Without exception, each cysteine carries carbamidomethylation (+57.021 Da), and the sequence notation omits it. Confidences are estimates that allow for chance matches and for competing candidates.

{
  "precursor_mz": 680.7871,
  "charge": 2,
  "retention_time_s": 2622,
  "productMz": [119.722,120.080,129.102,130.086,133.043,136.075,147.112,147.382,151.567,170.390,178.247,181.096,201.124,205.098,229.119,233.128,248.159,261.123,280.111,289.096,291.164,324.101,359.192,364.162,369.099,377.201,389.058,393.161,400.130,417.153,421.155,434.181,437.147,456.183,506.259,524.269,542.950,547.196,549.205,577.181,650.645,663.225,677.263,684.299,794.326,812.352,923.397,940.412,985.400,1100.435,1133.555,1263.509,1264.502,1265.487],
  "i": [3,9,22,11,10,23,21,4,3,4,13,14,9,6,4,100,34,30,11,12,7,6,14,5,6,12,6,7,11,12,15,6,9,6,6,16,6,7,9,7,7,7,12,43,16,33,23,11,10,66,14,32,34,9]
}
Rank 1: PYCQQCFETK
How sure: 99%
PTMs: only the fixed ones
Elemental formula: C58H85N15O19S2
Intensity explained: 77%
Bond coverage: 9 of 9
Protein match: LIM zinc-binding domain-containing protein (g.16566, A0A1B6FL25)
Neutral mass: 1359.560 Da
Residues the ladder does not order: none
Peak assignments:
m/z 120.080: F immonium
m/z 129.102: y1-H2O
m/z 130.086: y1-NH3
m/z 133.043: C(cam) immonium
m/z 136.075: Y immonium
m/z 147.112: y1
m/z 233.128: a2
m/z 248.159: y2
m/z 261.123: b2
m/z 289.096: internal-CQ
m/z 324.101: internal-YC
m/z 359.192: y3-H2O
m/z 377.201: y3
m/z 393.161: a3
m/z 417.153: internal-CQQ
m/z 421.155: b3
m/z 437.147: internal-CFE
m/z 506.259: y4-H2O
m/z 524.269: y4
m/z 549.205: b4
m/z 577.181: internal-CQQC
m/z 677.263: b5
m/z 684.299: y5
m/z 812.352: y6
m/z 923.397: y7-NH3
m/z 940.412: y7
m/z 1100.435: y8
m/z 1263.509: y9
m/z 1264.502: y9 isotope

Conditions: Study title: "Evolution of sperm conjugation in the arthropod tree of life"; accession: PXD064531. Sample details: organism: Cuerna striata; material: spermatostyles (pooled from several males); extract: SDS-PAGE gel slice, in-gel tryptic digest; fraction: gel slice 3. The proteins were cleaved with trypsin. Instrument: Orbitrap Fusion Lumos.